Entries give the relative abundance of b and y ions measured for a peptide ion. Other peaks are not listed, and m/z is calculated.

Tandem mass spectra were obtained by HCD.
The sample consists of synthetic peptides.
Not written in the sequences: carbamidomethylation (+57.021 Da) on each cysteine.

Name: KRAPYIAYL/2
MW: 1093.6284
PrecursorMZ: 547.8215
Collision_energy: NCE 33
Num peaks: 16
132.102 12 y1
285.203 3 b2
295.165 54 y2
308.682 4 b5²⁺
356.240 4 b3
365.224 11 b6²⁺
366.202 1 y3
400.742 18 b7²⁺
453.293 1 b4
482.274 8 b8²⁺
616.357 20 b5
729.441 39 b6
800.478 100 b7
810.440 1 y7
963.541 15 b8
966.541 1 y8

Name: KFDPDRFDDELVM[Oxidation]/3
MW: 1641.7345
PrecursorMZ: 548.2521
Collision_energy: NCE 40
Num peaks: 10
166.053 100 y1
265.122 12 y2
276.171 3 b2
391.198 12 b3
568.754 11 b9²⁺
603.277 1 b5
633.275 12 b10²⁺
689.817 3 b11²⁺
1136.501 6 b9
1265.543 9 b10

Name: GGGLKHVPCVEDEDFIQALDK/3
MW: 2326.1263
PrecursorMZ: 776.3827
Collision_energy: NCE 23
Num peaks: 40
147.113 10 y1
262.140 26 y2
285.156 3 b4
325.193 1 b7²⁺
373.719 3 b8²⁺
375.224 11 y3
413.251 1 b5
446.261 21 y4
453.734 25 b9²⁺
503.269 47 b10²⁺
550.310 4 b6
567.790 49 b11²⁺
574.320 24 y5
625.303 44 b12²⁺
649.378 87 b7
661.809 2 y11²⁺
687.404 20 y6
689.825 34 b13²⁺
711.343 1 y12²⁺
747.338 37 b14²⁺
820.872 22 b15²⁺
834.472 21 y7
839.885 100 y14²⁺
877.414 23 b16²⁺
889.419 8 y15²⁺
906.461 5 b9
941.444 15 b17²⁺
949.499 25 y8
957.949 1 y16²⁺
976.962 13 b18²⁺
1005.530 7 b10
1021.996 3 y17²⁺
1033.504 11 b19²⁺
1078.538 18 y18²⁺
1078.542 18 y9
1091.018 9 b20²⁺
1134.572 3 b11
1193.568 28 y10
1322.611 25 y11
1421.679 6 y12

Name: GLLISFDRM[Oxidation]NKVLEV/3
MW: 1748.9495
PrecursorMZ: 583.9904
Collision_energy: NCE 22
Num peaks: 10
118.086 19 y1
171.113 23 b2
284.197 40 b3
397.281 16 b4
484.313 18 b5
633.829 16 y10²⁺
677.345 100 y11²⁺
733.887 82 y12²⁺
790.429 67 y13²⁺
816.943 17 b14²⁺

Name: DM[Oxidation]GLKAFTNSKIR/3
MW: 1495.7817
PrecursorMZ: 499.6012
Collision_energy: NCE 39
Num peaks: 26
175.119 53 y1
208.653 3 y3²⁺
252.169 18 y4²⁺
263.070 31 b2
288.203 52 y2
309.190 11 y5²⁺
320.091 35 b3
359.714 14 y6²⁺
416.298 42 y3
433.175 11 b4
433.248 13 y7²⁺
468.767 19 y8²⁺
503.330 100 y4
532.814 42 y9²⁺
561.270 3 b5
589.356 4 y10²⁺
617.373 78 y5
617.867 15 y11²⁺
632.307 12 b6
691.385 2 y12²⁺
718.421 59 y6
779.376 5 b7
865.489 48 y7
880.423 1 b8
936.526 59 y8
1064.621 7 y9

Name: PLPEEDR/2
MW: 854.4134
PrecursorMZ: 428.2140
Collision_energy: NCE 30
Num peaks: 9
175.119 11 y1
211.144 18 b2
290.146 5 y2
323.146 38 y5²⁺
379.688 1 y6²⁺
419.188 5 y3
548.231 7 y4
645.284 100 y5
758.368 7 y6